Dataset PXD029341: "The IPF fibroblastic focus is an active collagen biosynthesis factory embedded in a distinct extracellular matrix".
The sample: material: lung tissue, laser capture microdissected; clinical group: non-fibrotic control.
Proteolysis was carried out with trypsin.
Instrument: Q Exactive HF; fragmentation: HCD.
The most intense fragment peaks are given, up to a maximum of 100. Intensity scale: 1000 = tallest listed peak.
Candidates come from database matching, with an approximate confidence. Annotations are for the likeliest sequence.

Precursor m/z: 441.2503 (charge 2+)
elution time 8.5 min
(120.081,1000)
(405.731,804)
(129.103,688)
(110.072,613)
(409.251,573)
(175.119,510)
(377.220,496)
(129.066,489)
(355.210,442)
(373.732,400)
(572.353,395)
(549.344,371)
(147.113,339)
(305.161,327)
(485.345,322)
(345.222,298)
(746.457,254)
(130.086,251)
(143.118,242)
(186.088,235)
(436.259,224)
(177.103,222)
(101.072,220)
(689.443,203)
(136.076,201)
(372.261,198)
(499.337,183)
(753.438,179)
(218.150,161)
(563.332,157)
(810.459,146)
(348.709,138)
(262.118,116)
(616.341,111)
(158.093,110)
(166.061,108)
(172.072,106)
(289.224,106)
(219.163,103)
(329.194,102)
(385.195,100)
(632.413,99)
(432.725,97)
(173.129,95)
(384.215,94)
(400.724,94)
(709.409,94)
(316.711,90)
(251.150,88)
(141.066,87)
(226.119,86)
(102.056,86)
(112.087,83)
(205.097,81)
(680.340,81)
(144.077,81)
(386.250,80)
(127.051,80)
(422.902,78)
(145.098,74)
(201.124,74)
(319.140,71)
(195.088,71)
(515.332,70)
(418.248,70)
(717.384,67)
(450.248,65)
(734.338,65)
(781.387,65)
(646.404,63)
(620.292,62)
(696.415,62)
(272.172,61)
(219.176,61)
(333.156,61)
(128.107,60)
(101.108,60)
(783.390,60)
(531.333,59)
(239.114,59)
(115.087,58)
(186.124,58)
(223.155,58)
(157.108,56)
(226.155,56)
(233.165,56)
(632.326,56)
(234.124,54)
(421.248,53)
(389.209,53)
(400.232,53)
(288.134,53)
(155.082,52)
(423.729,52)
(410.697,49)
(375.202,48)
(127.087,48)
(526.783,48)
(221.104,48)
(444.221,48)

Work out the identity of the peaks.
- y(1), 147.113
- y(2), 289.224
- y(3), 436.259
- y(4), 549.344
- y(5), 696.415
- y(5)++, 348.709
- y(6), 753.438
- y(6)++, 377.220
- y(7), 810.459
- y(7)++, 405.731
- b(2), 129.066
- b(3), 186.088
- b(4), 333.156
- y(1)-H2O, 129.103
- y(1)-NH3, 130.086
- y(3)-CH4SO, 372.261
- y(3)-H2O, 418.248
- y(4)-CH4SO, 485.345
- y(4)-H2O, 531.333
- y(5)-CH4SO, 632.413
- y(5)-CH4SO++, 316.711
- y(6)-CH4SO++, 345.222
- y(7)-CH4SO, 746.457
- y(7)-CH4SO++, 373.732
- b(7)-H2O, 717.384
- a(2), 101.072
- a(3), 158.093
- a(4), 305.161
- p-CH4SO++, 409.251
- internal-GGF, 262.118
- internal-GGFL, 375.202
- imm(K), 101.108
- imm(F), 120.081

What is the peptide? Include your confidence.
AGGFLM(ox)K(me)K
Probability correct: 0.90

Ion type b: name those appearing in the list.
b2, b3 and b4.

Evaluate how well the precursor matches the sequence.
The calculated m/z comes out at 441.2493, for an error of +2.3 ppm.